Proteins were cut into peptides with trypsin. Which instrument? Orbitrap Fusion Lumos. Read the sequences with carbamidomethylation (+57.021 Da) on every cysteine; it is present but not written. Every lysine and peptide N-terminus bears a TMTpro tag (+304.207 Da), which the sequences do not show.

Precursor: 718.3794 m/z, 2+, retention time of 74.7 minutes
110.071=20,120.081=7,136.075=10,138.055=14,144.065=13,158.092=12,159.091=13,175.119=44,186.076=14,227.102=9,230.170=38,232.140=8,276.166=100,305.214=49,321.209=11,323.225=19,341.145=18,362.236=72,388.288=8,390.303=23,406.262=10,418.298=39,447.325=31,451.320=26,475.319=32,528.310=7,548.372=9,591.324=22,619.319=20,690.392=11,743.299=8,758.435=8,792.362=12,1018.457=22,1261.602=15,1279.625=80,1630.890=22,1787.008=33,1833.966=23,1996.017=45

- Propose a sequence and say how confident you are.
  LPENWTDTR, probability 99%

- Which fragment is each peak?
  - y1-NH3, 158.092
- immonium W, 159.091
- y1, 175.119
- y2, 276.166
- whole tag, 305.214
- internal PEN, 341.145
- a1, 390.303
- b1, 418.298
- internal PENWTD, 743.299
- b4, 758.435
- y6, 792.362
- y8, 1018.457

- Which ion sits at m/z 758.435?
  The peak at m/z 758.435 comes from b4, that is, the first 4 residues (LPEN), charge 1+.

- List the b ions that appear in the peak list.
  b1 and b4.

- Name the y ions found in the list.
  y1, y2, y6 and y8.

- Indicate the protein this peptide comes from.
  Low density lipoprotein receptor adapter protein 1 (Ldlrap1, Q8C142), residues 30 to 38.